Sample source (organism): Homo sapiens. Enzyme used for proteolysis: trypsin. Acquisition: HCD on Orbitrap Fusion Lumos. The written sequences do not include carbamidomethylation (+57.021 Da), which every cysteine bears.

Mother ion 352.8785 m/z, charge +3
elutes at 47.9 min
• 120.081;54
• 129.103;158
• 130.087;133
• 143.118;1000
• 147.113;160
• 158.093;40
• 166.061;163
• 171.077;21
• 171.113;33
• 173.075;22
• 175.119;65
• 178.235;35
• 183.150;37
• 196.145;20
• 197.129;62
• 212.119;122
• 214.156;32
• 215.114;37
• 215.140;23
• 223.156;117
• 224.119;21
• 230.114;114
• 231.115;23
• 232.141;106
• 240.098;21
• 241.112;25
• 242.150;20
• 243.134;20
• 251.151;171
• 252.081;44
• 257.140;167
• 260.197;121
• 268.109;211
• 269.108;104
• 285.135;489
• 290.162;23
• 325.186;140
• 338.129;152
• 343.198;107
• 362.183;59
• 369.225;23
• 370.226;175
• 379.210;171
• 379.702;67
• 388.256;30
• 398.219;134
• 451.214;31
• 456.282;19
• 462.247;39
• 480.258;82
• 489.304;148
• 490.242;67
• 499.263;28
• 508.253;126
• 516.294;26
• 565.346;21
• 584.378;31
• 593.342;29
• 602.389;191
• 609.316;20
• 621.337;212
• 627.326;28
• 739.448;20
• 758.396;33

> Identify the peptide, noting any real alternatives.
1. GIFHLTQIK 0.99

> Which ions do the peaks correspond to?
120.08 -> immonium F, 129.10 -> y1-H2O+, 130.09 -> y1-NH3+, 143.12 -> a2+, 147.11 -> y1+, 171.11 -> b2+, 260.20 -> y2+, 325.19 -> internal LTQ-H2O, 343.20 -> internal LTQ, 370.23 -> y6++, 388.26 -> y3+, 398.22 -> internal IFH, 456.28 -> internal LTQI, 480.26 -> internal HLTQ, 489.30 -> y4+, 584.38 -> y5-H2O+, 602.39 -> y5+, 739.45 -> y6+